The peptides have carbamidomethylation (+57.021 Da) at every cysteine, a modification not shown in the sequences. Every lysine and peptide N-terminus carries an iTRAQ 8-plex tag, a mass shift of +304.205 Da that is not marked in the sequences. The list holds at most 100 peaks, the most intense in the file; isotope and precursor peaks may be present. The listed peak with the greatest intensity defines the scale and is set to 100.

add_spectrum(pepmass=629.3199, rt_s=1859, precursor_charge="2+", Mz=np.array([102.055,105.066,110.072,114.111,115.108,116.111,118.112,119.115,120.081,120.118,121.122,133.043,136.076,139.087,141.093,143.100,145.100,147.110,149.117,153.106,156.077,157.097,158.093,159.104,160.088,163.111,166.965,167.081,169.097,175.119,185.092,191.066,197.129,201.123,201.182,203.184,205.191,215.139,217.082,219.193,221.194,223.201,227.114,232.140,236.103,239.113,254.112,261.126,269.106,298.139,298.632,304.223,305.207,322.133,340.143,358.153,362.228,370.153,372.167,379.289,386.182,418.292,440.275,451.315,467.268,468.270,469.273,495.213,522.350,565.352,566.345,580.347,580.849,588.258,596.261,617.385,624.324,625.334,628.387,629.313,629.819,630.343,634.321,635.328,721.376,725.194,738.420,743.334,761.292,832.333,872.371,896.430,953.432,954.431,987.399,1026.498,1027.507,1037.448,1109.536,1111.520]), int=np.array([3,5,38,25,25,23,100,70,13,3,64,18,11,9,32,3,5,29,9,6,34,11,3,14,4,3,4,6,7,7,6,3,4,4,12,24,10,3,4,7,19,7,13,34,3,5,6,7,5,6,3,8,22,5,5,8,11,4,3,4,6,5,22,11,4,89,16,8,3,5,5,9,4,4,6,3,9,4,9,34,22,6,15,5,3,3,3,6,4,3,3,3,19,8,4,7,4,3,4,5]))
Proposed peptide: GFDLSSDGR 0.25
Precursor neutral mass: 1256.625 Da
Identified fragments: y(1) = 175.119, y(2) = 232.140, y(6) = 634.321, b(1) = 362.228, b(3) = 624.324, b(7) = 1026.498, y(1)-NH3 = 158.093, reporter ion = 114.111, reporter ion = 115.108, reporter ion = 116.111, reporter ion = 118.112, reporter ion = 119.115, reporter ion = 120.118, reporter ion = 121.122, y(6)+i = 635.328, b(7)+i = 1027.507

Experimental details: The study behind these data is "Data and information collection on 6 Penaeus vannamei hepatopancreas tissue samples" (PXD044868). Sample organism: Penaeus vannamei. Sample conditions: material: hepatopancreas; treatment: white spot syndrome virus infection; time: 12 h post infection. Digest: trypsin. Run on Q Exactive HF.